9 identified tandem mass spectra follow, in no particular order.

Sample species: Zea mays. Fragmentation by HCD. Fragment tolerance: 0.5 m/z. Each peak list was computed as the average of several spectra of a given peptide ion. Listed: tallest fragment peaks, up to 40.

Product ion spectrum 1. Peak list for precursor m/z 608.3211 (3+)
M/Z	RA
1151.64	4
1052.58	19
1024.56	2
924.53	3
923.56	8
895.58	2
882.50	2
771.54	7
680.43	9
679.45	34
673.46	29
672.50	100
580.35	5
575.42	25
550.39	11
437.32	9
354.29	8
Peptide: VAHELEPFEVPGFPVR
Probability correct: 90%
Competing matches: none
Elemental formula: C86H127N21O23
Calculated monoisotopic mass: 1821.9414 Da
Fragment matches: y3-NH3 (354.29), b4 (437.32), b5 (550.39), y5 (575.42), y6 (672.50), y6 iso1 (673.46), b6 (679.45), b6 iso1 (680.43), y7 (771.54), y8-H2O (882.50), b8 (923.56), b8 iso1 (924.53), b9 (1052.58), b10 (1151.64)

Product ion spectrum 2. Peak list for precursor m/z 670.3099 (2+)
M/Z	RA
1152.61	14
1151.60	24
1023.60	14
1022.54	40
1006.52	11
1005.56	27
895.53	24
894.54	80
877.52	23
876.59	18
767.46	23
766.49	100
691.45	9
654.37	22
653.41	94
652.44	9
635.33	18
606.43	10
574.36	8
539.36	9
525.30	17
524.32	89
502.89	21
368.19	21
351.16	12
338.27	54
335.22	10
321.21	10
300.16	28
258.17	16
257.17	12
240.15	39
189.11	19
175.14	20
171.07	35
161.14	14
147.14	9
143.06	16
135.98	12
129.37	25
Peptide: STEQQLEGEYR
Probability correct: 99%
Competing matches: none
Elemental formula: C55H86N16O23
Calculated monoisotopic mass: 1338.6052 Da
Fragment matches: a2 (161.14), b2-H2O (171.07), y1 (175.14), b2 (189.11), b3-H2O (300.16), y2-NH3 (321.21), y2 (338.27), y8-H2O²⁺ (502.89), y4 (524.32), y4 iso1 (525.30), b5 (574.36), y5-H2O (635.33), y5 (653.41), y5 iso1 (654.37), y6 (766.49), y6 iso1 (767.46), y7-NH3 (877.52), y7 (894.54), y7 iso1 (895.53), y8-NH3 (1005.56), y8-NH3 iso1 (1006.52), y8 (1022.54), y8 iso1 (1023.60), y9 (1151.60), y9 iso1 (1152.61)

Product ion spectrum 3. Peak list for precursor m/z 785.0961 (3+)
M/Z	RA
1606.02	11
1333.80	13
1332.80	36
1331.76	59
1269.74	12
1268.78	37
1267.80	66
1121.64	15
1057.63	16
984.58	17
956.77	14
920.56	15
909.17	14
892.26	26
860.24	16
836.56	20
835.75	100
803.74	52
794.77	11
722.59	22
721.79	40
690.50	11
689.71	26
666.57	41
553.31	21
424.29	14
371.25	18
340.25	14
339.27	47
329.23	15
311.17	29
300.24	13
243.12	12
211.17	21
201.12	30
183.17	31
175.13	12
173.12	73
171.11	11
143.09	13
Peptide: SIAGLELPIQPLHTM[Oxidation]VLYWR
Probability correct: 85%
Competing matches: none
Elemental formula: C110H173N27O28S
Calculated monoisotopic mass: 2352.2664 Da
Fragment matches: a2 (173.12), y1 (175.13), b2-H2O (183.17), b2 (201.12), b4-H2O (311.17), b4 (329.23), b5-H2O (424.29), b6-H2O (553.31), y10²⁺ (666.57), y13²⁺ (835.75), y14²⁺ (892.26), y15²⁺ (956.77), y7 (984.58), y8 (1121.64), y10 (1331.76), y10 iso1 (1332.80)

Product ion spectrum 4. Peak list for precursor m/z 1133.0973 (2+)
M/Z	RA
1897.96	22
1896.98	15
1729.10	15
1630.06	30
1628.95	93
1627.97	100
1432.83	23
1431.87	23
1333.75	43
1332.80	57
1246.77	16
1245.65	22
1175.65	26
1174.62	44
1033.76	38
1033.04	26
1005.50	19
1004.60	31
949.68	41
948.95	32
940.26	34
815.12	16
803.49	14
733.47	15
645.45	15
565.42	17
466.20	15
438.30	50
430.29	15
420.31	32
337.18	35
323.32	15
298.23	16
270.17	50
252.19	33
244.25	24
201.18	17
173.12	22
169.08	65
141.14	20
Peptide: SIPAPATPVVSAGISNSASQWPK
Probability correct: 99%
Competing matches: none
Elemental formula: C101H161N27O32
Calculated monoisotopic mass: 2264.1801 Da
Fragment matches: a2 (173.12), b2 (201.18), y2 (244.25), a3 (270.17), b3 (298.23), y3 (430.29), a5 (438.30), b5 (466.20), y5 (645.45), y7 (803.49), y19-H2O²⁺ (940.26), y19²⁺ (948.95), y9 (1004.60), y9 iso1 (1005.50), y21²⁺ (1033.04), y11 (1174.62), y11 iso1 (1175.65), y12 (1245.65), y12 iso1 (1246.77), y13 (1332.80), y13 iso1 (1333.75), y14 (1431.87), y14 iso1 (1432.83), y16 (1627.97), y16 iso1 (1628.95), y17 (1729.10), y19 (1896.98)

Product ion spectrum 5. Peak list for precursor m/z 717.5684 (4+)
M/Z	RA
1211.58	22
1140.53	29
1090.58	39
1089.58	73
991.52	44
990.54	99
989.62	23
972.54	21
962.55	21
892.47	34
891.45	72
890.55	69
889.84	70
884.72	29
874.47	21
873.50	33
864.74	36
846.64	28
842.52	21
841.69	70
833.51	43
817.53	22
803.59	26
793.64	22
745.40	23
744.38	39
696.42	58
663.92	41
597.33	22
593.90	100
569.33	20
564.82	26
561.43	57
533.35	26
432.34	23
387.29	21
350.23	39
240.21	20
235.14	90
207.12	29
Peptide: TDGADHFFVVPHDFAAC[Carbamidomethyl]FHYQEEK
Probability correct: 99%
Competing matches: none
Elemental formula: C131H175N33O39S
Calculated monoisotopic mass: 2866.2446 Da
Fragment matches: y3-H2O (387.29), a5 (432.34), y4 (533.35), y13³⁺ (561.43), a6 (569.33), b11²⁺ or y14³⁺ (593.90), b6 (597.33), y5 (696.42), b7 (744.38), b7 iso1 (745.40), b14²⁺ (793.64), y19³⁺ (803.59), y6 (833.51), y13²⁺ (841.69), b16²⁺ (864.74), y22³⁺ (884.72), y14²⁺ (889.84), b8 (891.45), b8 iso1 (892.47), y7-H2O or a9 (962.55), b9-H2O (972.54), b9 (990.54), b9 iso1 (991.52), b10 (1089.58), b10 iso1 (1090.58), y8 (1140.53), y9 (1211.58)

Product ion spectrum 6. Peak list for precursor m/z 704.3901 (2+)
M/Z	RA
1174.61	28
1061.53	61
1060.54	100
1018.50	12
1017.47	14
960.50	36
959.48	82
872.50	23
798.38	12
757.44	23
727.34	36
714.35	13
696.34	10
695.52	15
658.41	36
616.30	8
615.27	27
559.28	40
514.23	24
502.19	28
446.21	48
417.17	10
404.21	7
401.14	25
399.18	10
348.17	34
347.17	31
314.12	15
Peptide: SFLTSDVVIVEAK
Probability correct: 99%
Competing matches: none
Elemental formula: C64H106N14O21
Calculated monoisotopic mass: 1406.7657 Da
Fragment matches: y3 (347.17), b3 (348.17), y4 (446.21), y5 (559.28), y6 (658.41), parent-H2O²⁺ (695.52), y7 (757.44), y8 (872.50), y9 (959.48), y9 iso1 (960.50), y10 (1060.54)

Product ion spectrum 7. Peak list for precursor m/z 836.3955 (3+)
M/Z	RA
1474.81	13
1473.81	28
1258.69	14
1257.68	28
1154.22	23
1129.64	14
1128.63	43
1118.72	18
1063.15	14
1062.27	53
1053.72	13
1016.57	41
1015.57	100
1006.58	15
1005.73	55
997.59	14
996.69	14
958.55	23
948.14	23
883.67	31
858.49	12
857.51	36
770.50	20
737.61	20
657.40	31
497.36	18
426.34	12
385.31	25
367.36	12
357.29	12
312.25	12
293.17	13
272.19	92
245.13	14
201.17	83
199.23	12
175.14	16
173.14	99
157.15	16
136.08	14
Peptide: SLALLDEYESEELGTSLC[Carbamidomethyl]ANHR
Probability correct: 99%
Competing matches: none
Elemental formula: C105H167N29O40S
Calculated monoisotopic mass: 2506.1646 Da
Fragment matches: imm. Y (136.08), a2 (173.14), y1 (175.14), b2 (201.17), b3 (272.19), y2 (312.25), a4 (357.29), b4-H2O (367.36), b4 (385.31), y3 (426.34), y4 (497.36), y5 (657.40), y13²⁺ (737.61), y6 (770.50), y7 (857.51), y7 iso1 (858.49), y15²⁺ (883.67), y16²⁺ (948.14), y8 (958.55), y17-H2O²⁺ (996.69), y17²⁺ (1005.73), y9 (1015.57), y9 iso1 (1016.57), y18²⁺ (1062.27), y19²⁺ (1118.72), y10 (1128.63), y10 iso1 (1129.64), y20²⁺ (1154.22), y11 (1257.68), y11 iso1 (1258.69), y13 (1473.81)

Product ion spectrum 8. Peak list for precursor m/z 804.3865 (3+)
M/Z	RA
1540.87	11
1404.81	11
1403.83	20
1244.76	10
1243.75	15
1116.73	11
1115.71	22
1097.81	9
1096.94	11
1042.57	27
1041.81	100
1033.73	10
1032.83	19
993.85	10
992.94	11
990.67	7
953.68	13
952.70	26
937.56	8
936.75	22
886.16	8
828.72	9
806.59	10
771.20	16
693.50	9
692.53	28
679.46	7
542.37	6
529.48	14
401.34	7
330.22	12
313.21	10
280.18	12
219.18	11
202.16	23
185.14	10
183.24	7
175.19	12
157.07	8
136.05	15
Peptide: SNQPLTDDHC[Carbamidomethyl]QYFLYQLLR
Probability correct: 99%
Competing matches: none
Elemental formula: C107H159N29O33S
Calculated monoisotopic mass: 2410.1376 Da
Fragment matches: imm. Y (136.05), y1 (175.19), b2-NH3 (185.14), b2 (202.16), b3-NH3 (313.21), b3 (330.22), y3 (401.34), y4 (529.48), y5 (692.53), y5 iso1 (693.50), y11²⁺ (771.20), y12²⁺ (828.72), y13²⁺ (886.16), y14²⁺ (936.75), y7 (952.70), y7 iso1 (953.68), b9-H2O (990.67), y15²⁺ (992.94), y16-H2O²⁺ (1032.83), y16²⁺ (1041.81), y8 (1115.71), y8 iso1 (1116.73), y9 (1243.75), y9 iso1 (1244.76), y10 (1403.83), y10 iso1 (1404.81), y11 (1540.87)

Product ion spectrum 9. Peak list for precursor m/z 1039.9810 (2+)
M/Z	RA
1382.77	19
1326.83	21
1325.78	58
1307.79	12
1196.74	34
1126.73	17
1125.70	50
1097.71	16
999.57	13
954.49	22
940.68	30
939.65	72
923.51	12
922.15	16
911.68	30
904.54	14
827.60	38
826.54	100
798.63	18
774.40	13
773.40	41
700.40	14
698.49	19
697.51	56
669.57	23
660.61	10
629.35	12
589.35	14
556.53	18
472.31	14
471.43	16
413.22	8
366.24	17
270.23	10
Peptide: RTAAALLEIGEAEGTDDM[Oxidation]AE
Probability correct: 90%
Competing matches: none
Elemental formula: C84H139N23O36S
Calculated monoisotopic mass: 2077.9474 Da
Fragment matches: y3 (366.24), b5 (471.43), a6 (556.53), a7 (669.57), b7 (697.51), b7 iso1 (698.49), a8 (798.63), b8 (826.54), b8 iso1 (827.60), a9 (911.68), b9 (939.65), b9 iso1 (940.68), y9 (954.49), a11 (1097.71), b11 (1125.70), b11 iso1 (1126.73), b12 (1196.74), b13-H2O (1307.79), b13 (1325.78), b13 iso1 (1326.83), b14 (1382.77)